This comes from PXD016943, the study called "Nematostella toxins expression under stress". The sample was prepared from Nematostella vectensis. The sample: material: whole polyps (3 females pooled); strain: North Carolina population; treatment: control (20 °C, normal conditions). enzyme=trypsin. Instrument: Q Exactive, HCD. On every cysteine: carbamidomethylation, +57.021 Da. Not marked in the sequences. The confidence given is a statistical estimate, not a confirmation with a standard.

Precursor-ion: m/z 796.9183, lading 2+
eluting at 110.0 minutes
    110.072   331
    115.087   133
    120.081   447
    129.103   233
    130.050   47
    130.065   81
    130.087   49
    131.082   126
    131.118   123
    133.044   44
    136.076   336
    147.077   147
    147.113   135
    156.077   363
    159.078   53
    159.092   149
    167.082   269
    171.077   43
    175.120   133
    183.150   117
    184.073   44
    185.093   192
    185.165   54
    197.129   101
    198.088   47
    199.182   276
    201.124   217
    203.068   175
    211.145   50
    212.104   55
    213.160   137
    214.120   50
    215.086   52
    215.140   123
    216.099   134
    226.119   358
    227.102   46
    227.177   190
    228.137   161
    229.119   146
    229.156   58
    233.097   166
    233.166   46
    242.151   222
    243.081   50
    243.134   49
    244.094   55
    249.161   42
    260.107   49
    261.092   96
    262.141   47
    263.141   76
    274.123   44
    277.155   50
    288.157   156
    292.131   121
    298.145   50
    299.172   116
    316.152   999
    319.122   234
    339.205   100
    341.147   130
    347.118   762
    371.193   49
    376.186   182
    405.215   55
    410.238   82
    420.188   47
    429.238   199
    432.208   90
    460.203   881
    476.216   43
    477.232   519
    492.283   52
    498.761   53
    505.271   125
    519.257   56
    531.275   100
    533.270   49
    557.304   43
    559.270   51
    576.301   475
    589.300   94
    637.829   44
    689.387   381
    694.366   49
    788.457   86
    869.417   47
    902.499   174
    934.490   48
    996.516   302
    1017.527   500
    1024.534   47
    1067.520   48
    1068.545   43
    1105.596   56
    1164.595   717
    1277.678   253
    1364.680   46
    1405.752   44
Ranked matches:
1. SDILFDNVIVTNDK (0.99)
Calculated monoisotopic mass: 1591.8094 Da
Precursor mass error: +8.0 ppm
Share of listed intensity explained: 51%
Protein: Calnexin (NEMVEDRAFT_v1g80092, A7RFV3)
Residues: 348-361
Organism: Nematostella vectensis
Neutral mass: 1591.822 Da
Cleavage: one end was not made by the enzyme
Order not shown by the fragments: S1-D2
Annotation: 316.152 b3, 460.203 y4-NH3, 1164.595 y10, 477.232 y4, 1017.527 b9, 576.301 b5, 120.081 immonium F, 689.387 y6, 199.182 internal-IL-CO, 1277.678 y11, 129.103 y1-H2O, 201.124 internal-VT, 429.238 b4, 227.177 internal-IL, 376.186 y3, 203.068 b2, 902.499 y8, 288.157 a3, 229.119 internal-DI, 213.160 internal-VI, 147.113 y1, 216.099 internal-TN, 788.457 y7, 185.165 internal-VI-CO, 559.270 y5-NH3, 298.145 b3-H2O, 214.120 internal-NV, 130.087 y1-NH3, 198.088 internal-TN-H2O, 262.141 y2, 476.216 internal-FDNV